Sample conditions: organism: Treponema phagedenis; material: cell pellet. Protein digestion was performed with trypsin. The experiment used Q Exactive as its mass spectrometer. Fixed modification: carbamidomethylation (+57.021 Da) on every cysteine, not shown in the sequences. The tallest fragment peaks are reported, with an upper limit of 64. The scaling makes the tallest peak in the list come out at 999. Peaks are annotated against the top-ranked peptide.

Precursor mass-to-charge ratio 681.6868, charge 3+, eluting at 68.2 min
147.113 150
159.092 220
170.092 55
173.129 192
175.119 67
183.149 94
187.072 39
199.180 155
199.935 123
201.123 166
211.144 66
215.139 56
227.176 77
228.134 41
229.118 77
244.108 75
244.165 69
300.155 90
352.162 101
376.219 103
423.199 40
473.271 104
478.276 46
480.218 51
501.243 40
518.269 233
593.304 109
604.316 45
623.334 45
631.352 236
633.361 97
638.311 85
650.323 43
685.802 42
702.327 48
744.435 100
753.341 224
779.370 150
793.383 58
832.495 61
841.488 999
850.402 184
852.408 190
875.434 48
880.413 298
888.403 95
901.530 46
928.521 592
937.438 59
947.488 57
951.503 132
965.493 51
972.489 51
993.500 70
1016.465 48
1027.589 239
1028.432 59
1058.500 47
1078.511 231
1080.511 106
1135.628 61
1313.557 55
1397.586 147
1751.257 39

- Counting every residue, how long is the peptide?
  Number of residues: 19.

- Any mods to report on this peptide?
  Nope.

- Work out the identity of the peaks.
  y1 175.119 | y5 518.269 | y6 631.352 | y7 744.435 | y8 841.488 | y9 928.521 | y10 1027.589 | y18 2+ 965.493 | b2 201.123 | b7 702.327 | b8 888.403 | b9 1016.465 | y5-NH3 501.243 | a2 173.129 | PL-CO internal 183.149 | LI-CO internal 199.180 | PL internal 211.144 | LI internal 227.176 | QV internal 228.134 | DI internal 229.118 | GW internal 244.108 | W immonium 159.092

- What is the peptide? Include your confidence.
  1. LSTDDIGWQVSPLINATGR - 99%

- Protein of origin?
  Single-stranded-DNA-specific exonuclease RecJ (recJ, A0A0B7GSF0, Treponema phagedenis), residues 409 to 427.

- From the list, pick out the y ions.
  y1, y5, y6, y7, y8, y9, y10 and y18.